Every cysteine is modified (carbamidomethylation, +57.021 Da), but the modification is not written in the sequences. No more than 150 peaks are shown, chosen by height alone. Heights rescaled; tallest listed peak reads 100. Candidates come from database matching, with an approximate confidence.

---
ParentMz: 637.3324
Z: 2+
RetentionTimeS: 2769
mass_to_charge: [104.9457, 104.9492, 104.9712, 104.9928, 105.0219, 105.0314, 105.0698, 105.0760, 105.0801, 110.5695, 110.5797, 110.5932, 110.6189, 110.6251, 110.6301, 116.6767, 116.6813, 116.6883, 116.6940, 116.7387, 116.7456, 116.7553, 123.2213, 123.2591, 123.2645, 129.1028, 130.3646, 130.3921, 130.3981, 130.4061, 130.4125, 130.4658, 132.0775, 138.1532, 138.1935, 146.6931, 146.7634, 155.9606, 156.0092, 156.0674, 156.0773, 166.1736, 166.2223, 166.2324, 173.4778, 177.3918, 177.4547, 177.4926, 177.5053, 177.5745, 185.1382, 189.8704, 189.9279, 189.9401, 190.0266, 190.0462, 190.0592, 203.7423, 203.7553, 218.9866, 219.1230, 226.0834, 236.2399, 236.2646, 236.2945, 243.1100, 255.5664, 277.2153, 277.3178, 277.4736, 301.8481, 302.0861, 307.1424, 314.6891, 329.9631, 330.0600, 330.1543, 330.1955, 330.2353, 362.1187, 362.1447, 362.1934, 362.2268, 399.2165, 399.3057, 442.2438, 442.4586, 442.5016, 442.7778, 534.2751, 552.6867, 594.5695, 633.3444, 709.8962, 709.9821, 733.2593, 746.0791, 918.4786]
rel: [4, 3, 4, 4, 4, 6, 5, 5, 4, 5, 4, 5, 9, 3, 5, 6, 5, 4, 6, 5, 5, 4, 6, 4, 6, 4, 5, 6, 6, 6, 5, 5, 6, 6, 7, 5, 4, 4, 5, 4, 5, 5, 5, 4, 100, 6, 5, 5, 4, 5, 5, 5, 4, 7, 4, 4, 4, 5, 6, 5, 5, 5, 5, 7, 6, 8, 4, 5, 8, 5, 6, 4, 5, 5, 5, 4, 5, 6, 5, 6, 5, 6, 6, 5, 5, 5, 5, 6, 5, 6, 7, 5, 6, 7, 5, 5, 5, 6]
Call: NQLDAVVQVCK
Confidence in the match: very likely
Other candidates: nothing close
Mass error: +0.5 ppm; Matched intensity: 7%; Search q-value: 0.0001; Species: Nitratidesulfovibrio vulgaris; Measured neutral mass: 1272.650 Da
Identified fragments: 243.1100 is b2, 534.2751 is y4, 918.4786 is y8, 633.3444 is y5, 307.1424 is y2, 226.0834 is b2-NH3, 129.1028 is y1-H2O

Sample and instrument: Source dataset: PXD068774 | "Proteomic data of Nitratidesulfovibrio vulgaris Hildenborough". Source organism: Nitratidesulfovibrio vulgaris str. Hildenborough. Conditions of this sample: strain: Hildenborough DSM 644; material: whole cell pellet; treatment: no sulfamethoxazole; dose: 0 µM; medium: hydrogen, acetate, sulfate; time: day 31, late stationary phase; extract: tryptic digest of crude extract. The protease here was trypsin. Instrument = Orbitrap Fusion; fragmentation = HCD.